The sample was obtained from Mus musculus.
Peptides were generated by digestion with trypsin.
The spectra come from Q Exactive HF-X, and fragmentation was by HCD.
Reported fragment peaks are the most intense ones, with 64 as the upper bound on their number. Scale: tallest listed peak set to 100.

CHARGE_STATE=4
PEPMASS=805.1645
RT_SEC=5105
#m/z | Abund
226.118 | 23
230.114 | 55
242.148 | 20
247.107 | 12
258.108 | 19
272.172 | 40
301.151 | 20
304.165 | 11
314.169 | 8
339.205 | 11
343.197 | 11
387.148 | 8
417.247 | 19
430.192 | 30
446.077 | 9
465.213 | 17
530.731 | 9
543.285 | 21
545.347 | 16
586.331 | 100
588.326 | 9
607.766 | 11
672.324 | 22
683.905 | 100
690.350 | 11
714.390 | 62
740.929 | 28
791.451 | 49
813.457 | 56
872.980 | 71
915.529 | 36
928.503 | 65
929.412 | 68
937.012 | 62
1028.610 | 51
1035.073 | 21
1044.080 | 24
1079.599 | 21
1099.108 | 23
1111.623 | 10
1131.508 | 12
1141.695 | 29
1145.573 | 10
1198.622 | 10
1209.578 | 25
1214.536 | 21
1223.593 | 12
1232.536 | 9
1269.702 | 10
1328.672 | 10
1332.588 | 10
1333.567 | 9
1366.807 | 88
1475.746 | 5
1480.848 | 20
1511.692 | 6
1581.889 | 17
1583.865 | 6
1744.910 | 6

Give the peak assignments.
304.165 is y2 | 417.247 is y3 | 545.347 is y4 | 915.529 is y7 | 1028.610 is y8 | 1141.695 is y9 | 1366.807 is y11 | 683.905 is y11++ | 1480.848 is y12 | 740.929 is y12++ | 1581.889 is y13 | 791.451 is y13++ | 872.980 is y14++ | 937.012 is y15++ | 1044.080 is y17++ | 1079.599 is y18++ | 230.114 is b2 | 301.151 is b3 | 430.192 is b4 | 543.285 is b5 | 672.324 is b6 | 929.412 is b8 | 1131.508 is b10 | 1232.536 is b11 | 928.503 is y15-NH3++ | 1035.073 is y17-H2O++ | 1214.536 is b11-H2O | 226.118 is internal-PQ | 242.148 is internal-LQ | 258.108 is internal-EQ | 314.169 is internal-AEI | 339.205 is internal-PQL | 343.197 is internal-TLQ | 387.148 is internal-EQE

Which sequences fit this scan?
TQAEIEQEMATLQYTNPQLLEQLKIER
How sure: 99%
Not ruled out: none in contention

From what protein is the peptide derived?
pre-mRNA 3' end processing protein WDR33 (Wdr33, Q8K4P0), residues 537 to 563.

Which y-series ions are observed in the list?
y2, y3, y4, y7, y8, y9, y11, y12, y13, y14, y15, y17 and y18.

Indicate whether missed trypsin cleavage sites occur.
The missed-cleavage count is 1, with no cut after K24.